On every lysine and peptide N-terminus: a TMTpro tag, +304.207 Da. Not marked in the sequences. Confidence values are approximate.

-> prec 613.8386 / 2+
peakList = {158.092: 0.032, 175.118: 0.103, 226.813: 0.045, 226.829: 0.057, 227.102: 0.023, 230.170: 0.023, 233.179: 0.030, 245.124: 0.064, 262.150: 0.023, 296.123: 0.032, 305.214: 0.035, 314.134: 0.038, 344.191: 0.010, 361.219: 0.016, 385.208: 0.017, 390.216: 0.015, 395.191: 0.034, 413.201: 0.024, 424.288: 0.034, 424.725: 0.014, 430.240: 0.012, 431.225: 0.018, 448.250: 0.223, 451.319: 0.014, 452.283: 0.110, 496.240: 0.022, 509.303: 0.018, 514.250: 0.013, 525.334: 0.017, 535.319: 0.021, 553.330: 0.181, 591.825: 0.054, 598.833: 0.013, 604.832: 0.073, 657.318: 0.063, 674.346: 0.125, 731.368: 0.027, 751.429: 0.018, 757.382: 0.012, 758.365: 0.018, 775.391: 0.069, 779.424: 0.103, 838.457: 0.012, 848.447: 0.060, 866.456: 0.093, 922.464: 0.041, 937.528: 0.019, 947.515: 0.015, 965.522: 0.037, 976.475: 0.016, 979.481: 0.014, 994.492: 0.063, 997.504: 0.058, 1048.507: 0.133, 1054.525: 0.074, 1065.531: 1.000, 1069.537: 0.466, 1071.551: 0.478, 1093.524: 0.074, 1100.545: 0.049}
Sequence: FTPESVSR [99%]
Formula: C48[13C]7H88N12[15N]2O17
Precursor mass error: -0.1 ppm
Intensity explained: 37%
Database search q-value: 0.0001
Observed mass: 1225.663 Da
Fragment assignments:
175.118: y1
262.150: y2
361.219: y3
448.250: y4
674.346: y6
775.391: y7
452.283: b1
553.330: b2
779.424: b4
866.456: b5
965.522: b6
158.092: y1-NH3
245.124: y2-NH3
344.191: y3-NH3
430.240: y4-H2O
431.225: y4-NH3
657.318: y6-NH3
757.382: y7-H2O
758.365: y7-NH3
535.319: b2-H2O
848.447: b5-H2O
947.515: b6-H2O
424.288: a1
525.334: a2
751.429: a4
838.457: a5
937.528: a6
604.832: prec-H2O^2
296.123: int(PES-H2O)
314.134: int(PES)
413.201: int(PESV)
305.214: tag ion

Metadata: Proteolytic enzyme: trypsin. Mass spectrometer: Orbitrap Fusion Lumos.